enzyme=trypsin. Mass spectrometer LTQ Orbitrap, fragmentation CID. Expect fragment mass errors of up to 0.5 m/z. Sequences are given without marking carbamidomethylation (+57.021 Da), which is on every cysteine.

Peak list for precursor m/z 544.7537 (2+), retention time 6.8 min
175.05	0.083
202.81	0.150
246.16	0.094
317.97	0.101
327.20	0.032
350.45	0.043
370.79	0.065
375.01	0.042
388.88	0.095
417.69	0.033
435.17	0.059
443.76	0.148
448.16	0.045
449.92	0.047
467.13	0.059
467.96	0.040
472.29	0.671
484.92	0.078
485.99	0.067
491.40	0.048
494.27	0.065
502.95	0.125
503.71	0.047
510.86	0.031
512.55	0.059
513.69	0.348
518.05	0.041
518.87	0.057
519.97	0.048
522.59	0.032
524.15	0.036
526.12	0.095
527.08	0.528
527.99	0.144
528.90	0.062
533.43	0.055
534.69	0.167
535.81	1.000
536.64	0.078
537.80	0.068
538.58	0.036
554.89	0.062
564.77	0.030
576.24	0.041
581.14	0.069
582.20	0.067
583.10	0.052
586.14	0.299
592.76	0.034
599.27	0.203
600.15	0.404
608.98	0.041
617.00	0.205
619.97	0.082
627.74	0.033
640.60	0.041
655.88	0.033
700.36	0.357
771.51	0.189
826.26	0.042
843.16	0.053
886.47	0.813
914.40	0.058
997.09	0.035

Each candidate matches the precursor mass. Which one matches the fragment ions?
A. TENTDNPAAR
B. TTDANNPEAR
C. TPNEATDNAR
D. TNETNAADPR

B.

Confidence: 99%
Assignments: {"246.16": "y2", "375.01": "y3", "472.29": "y4", "586.14": "y5", "700.36": "y6", "771.51": "y7", "886.47": "y8", "443.76": "y8^2+", "202.81": "b2", "317.97": "b3", "388.88": "b4", "502.95": "b5", "617.00": "b6", "843.16": "b8", "914.40": "b9", "599.27": "b6-H2O", "600.15": "b6-NH3", "826.26": "b8-NH3", "175.05": "y1 or a2", "535.81": "parent-H2O^2+"}